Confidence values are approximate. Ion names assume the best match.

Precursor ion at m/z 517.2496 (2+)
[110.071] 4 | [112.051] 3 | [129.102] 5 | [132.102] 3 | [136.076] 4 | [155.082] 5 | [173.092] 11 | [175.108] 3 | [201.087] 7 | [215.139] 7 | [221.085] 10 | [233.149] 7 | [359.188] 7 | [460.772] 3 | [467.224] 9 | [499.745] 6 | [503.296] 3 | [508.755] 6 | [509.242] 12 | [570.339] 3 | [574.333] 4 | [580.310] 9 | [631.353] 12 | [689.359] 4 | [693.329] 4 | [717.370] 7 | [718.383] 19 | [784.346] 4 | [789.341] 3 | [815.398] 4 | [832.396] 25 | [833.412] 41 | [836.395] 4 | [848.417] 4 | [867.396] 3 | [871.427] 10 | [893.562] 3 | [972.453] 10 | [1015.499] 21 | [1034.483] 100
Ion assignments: y1 = 132.102, a2 = 173.092, b2 = 201.087, y5 = 503.296, y6 = 574.333, y7 = 631.353, y8 = 718.383, y9-H2O = 815.398, y9 = 833.412
Candidate peptides: {"AEDSGAARGSL": "99%"}
Modified residues: none; Chemical formula: C40H68N14O18; Error: +1.0 ppm; Matched intensity: 26%; Bond coverage: 6 of 10; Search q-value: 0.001; Taxon: Homo sapiens

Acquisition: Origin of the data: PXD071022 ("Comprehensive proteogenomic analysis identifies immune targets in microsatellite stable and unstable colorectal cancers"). Sample organism: Homo sapiens. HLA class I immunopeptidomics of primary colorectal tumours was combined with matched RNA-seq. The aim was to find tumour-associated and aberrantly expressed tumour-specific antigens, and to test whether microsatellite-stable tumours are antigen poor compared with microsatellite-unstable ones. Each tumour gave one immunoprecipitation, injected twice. Sample details: material: primary tumor tissue (colon); clinical group: colorectal adenocarcinoma; extract: HLA class I peptides (W6/32 immunoprecipitation). The peptides were analyzed without enzymatic digestion. Source instrument: Orbitrap Ascend.